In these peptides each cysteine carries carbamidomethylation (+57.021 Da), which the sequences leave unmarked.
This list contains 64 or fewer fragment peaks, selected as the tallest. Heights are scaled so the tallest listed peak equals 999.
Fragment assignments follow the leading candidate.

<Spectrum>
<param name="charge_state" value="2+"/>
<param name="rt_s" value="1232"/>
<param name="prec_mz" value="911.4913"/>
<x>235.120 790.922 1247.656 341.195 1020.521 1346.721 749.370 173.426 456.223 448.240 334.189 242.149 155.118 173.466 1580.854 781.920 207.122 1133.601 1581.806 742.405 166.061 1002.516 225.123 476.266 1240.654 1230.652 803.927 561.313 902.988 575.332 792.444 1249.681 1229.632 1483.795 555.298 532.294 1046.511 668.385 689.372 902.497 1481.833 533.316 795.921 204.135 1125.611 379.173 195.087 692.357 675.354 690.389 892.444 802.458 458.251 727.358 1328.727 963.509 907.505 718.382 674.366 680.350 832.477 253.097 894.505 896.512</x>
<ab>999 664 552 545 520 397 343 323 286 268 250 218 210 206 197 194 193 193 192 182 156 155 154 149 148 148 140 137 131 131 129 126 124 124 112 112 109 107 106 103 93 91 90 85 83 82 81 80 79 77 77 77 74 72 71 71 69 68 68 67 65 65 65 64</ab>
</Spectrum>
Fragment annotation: 204.135 -> y2, 341.195 -> y3, 456.223 -> y4, 555.298 -> y5, 692.357 -> y6, 749.370 -> y7, 963.509 -> y9, 1020.521 -> y10, 1133.601 -> y11, 1247.656 -> y12, 1346.721 -> y13, 1483.795 -> y14, 742.405 -> y14(2+), 1580.854 -> y15, 790.922 -> y15(2+), 242.149 -> b2, 476.266 -> b4, 575.332 -> b5, 689.372 -> b6, 802.458 -> b7, 1002.516 -> y10-H2O, 1229.632 -> y12-H2O, 1230.652 -> y12-NH3, 1328.727 -> y13-H2O, 781.920 -> y15-H2O(2+), 225.123 -> b2-NH3, 458.251 -> b4-H2O, 1249.681 -> b12-H2O, 902.497 -> precursor-H2O(2+), 902.988 -> precursor-NH3(2+), 195.087 -> internal GH, 235.120 -> internal PH, 253.097 -> internal DH, 334.189 -> internal PHV
Candidate sequences:
1) (+26)-SKPHVNIGTIGHVDHGK	80%
Measured neutral mass: 1820.968 Da

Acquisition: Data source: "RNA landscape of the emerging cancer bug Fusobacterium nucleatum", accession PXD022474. The sample was taken from Fusobacterium nucleatum subsp. nucleatum ATCC 23726. Sample details: strain: ATCC 23726. The digest was prepared with trypsin. Instrument and fragmentation method: Orbitrap Fusion, HCD.